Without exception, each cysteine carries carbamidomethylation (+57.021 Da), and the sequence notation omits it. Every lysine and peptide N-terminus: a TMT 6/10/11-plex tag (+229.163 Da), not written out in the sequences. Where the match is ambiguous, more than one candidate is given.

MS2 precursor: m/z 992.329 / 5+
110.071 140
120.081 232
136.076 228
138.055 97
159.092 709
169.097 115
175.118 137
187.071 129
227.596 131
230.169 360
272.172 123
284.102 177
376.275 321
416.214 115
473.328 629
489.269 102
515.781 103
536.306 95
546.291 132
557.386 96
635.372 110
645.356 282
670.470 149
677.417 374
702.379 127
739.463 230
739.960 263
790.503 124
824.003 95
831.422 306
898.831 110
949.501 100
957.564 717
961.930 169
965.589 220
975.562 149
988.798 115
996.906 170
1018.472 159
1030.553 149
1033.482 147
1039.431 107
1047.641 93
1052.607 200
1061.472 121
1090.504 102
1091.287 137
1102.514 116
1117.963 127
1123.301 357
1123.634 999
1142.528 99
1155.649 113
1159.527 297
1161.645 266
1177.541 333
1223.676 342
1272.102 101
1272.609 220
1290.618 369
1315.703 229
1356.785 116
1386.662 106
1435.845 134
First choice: CVGVGESDGSIWNPDGIDPKELEDFKLQHGSILGFPK
Assignment confidence: very strong
Elemental formula: C212[13C]16H354N50[15N]4O66S
Theoretical neutral mass: 4956.6143 Da
Explained intensity: 60%
Bond coverage: 18 of 36
Source protein: Glutamate dehydrogenase 1, mitochondrial (Glud1, P26443)
Peaks accounted for:
mz,ion
110.071,imm(H)
120.081,imm(F)
159.092,imm(W)
187.071,int GE
230.169,cleaved tag
376.275,y1
473.328,y2
489.269,b2
546.291,b3
645.356,b4
677.417,y4
702.379,b5
790.503,y5
831.422,b6
957.564,y19 3+
965.589,y13 2+
1033.482,b8
1047.641,y8
1052.607,y22 3+
1090.504,b9
1123.301,y24 3+
1123.634,y24 3+ M+1
1159.527,b10-H2O
1177.541,b10
1272.609,b11-H2O
1290.618,b11
1435.845,y19 2+

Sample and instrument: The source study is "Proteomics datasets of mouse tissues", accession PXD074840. The biological material was derived from Mus musculus. Conditions of this sample: strain: C57BL/6N; sex: male and female mixed in TMT set. Proteins were proteolysed with trypsin. Instrument: Orbitrap Exploris 240 (fragmentation by HCD).